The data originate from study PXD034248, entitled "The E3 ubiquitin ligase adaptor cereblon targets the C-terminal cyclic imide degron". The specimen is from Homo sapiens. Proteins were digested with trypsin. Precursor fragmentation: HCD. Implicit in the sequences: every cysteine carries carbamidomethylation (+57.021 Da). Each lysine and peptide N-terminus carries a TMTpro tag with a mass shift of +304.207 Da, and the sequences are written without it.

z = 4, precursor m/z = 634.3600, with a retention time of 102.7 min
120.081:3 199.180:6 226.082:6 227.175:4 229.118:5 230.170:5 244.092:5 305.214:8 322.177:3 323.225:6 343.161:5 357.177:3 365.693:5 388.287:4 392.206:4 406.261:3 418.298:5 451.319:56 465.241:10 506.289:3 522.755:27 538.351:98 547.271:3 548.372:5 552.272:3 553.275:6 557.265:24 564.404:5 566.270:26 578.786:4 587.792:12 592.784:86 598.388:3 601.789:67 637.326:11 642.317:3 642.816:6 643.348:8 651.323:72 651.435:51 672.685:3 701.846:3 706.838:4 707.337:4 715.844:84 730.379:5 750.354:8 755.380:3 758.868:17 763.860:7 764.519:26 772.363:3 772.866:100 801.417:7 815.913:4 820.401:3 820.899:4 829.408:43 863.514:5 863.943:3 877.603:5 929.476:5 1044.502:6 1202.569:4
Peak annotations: internal LL-CO at 199.180 | internal LL at 227.175 | internal VE at 229.118 | internal QD at 244.092 | intact tag at 305.214 | b3²⁺ at 322.177 | internal VEN at 343.161 | b4-NH3²⁺ at 357.177 | b4²⁺ at 365.693 | b5-H2O²⁺ at 392.206 | y1 at 451.319 | b6²⁺ at 465.241 | b2 at 506.289 | b7²⁺ at 522.755 | y2 at 538.351 | b8-H2O²⁺ at 557.265 | b8²⁺ at 566.270 | b9-H2O²⁺ at 592.784 | b9²⁺ at 601.789 | b10-H2O²⁺ at 642.317 | b10-NH3²⁺ at 642.816 | b3 at 643.348 | b10²⁺ at 651.323 | y3 at 651.435 | b11-H2O²⁺ at 706.838 | b11-NH3²⁺ at 707.337 | b11²⁺ at 715.844 | b4 at 730.379 | b12-H2O²⁺ at 763.860 | y4 at 764.519 | b12²⁺ at 772.866 | b5 at 801.417 | b13-H2O²⁺ at 820.401 | b13-NH3²⁺ at 820.899 | b13²⁺ at 829.408 | y5 at 877.603 | b6 at 929.476 | b7 at 1044.502 | b9 at 1202.569
Sequences that fit:
1. SNHSAQDSAVENLLLLSK 0.99
Modifications: only the fixed ones | Precursor mass error: +4.4 ppm | Cleavages seen: 16 of 17 | Protein: DNA-binding protein Ikaros (IKZF1, Q13422) | Position in protein: 361-378 | Taxon: Homo sapiens | Order not shown by the fragments: S1-N2